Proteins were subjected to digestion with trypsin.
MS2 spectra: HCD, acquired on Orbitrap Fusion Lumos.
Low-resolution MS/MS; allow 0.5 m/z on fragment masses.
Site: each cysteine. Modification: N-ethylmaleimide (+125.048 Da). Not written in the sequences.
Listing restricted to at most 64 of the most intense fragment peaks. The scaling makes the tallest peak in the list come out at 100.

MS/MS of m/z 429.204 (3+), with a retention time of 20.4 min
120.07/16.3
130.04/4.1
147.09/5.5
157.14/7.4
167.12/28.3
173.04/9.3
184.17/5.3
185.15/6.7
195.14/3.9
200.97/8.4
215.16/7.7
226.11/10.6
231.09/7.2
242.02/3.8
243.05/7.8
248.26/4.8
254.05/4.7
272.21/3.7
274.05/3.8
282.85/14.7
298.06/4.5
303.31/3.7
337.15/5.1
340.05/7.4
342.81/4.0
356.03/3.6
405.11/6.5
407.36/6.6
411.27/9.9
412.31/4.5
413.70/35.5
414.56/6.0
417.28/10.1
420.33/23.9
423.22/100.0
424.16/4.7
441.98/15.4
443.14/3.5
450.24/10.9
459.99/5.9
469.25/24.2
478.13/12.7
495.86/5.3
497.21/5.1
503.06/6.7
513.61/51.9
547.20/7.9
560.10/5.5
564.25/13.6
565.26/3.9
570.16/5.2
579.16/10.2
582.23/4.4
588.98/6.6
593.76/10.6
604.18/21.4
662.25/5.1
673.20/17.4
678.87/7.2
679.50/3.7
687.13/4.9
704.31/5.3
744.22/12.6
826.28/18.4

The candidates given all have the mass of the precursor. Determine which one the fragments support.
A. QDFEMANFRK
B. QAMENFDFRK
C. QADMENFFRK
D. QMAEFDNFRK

Answer: D
b and y ions matched to peaks: 8 for A, 12 for B, 8 for C and 15 for D.

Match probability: 99%
Peak labels: 147.09: y(1), 450.24: y(3), 564.25: y(4), 282.85: y(4)++, 826.28: y(6), 413.70: y(6)++, 478.13: y(7)++, 513.61: y(8)++, 579.16: y(9)++, 459.99: b(4), 469.25: y(7)-H2O++, 242.02: b(2)-H2O, 243.05: b(2)-NH3, 441.98: b(4)-H2O, 423.22: prec-H2O+++, 120.07: immonium F, 565.26: y(4) isotope